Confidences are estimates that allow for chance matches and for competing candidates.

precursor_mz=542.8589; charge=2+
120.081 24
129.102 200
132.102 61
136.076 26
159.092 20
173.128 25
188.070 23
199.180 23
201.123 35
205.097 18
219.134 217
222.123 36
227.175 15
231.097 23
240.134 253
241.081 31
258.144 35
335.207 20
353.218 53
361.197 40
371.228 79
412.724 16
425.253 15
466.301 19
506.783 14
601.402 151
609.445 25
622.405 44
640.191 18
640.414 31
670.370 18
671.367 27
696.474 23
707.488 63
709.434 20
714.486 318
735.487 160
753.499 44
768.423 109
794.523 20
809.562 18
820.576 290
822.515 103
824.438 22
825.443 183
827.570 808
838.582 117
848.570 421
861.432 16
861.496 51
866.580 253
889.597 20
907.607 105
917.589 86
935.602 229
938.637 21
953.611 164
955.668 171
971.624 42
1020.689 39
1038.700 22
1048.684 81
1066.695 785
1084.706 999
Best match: EKLLRLLSL
Certainty: near certain
Alternative assignments: n/a
Mods: none
Elemental formula: C50H93N13O13
Theoretical neutral mass: 1083.7016 Da
Precursor error: +1.5 ppm
Share of listed intensity explained: 64%
Backbone bonds with an ion: 8 of 8
Source protein: E3 ubiquitin-protein ligase HUWE1 (HUWE1, Q7Z6Z7)
Residues: 3451-3459
Organism: Homo sapiens
Residues the ladder does not order: none
Peak labels: parent (1084.706) | y7 (827.570) | b7-H2O (848.570) | y6 (714.486) | b2-H2O (240.134) | b7 (866.580) | b8-H2O (935.602) | y2 (219.134) | y8 (955.668) | b8 (953.611) | b6-H2O (735.487) | y5 (601.402) | a7 (838.582) | b3 (371.228) | y1 (132.102) | b3-H2O (353.218) | b5-H2O (622.405) | b6 (753.499) | y2-H2O (201.123) | b2 (258.144) | b5 (640.414) | y6-H2O (696.474) | internal LL-CO (199.180) | y8-NH3 (938.637) | b4-H2O (466.301) | y7-H2O (809.562) | internal LL (227.175)

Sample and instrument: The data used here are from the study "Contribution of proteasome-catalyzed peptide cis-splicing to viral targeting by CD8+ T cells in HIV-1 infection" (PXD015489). Organism(s): Homo sapiens. Sample details: strain: C8166; material: T cell line cells; treatment: uninfected; extract: HLA class I-bound peptides (W6/32 immunoprecipitation). Enzyme: none (no digestion step). The instrument used was Orbitrap Fusion Lumos.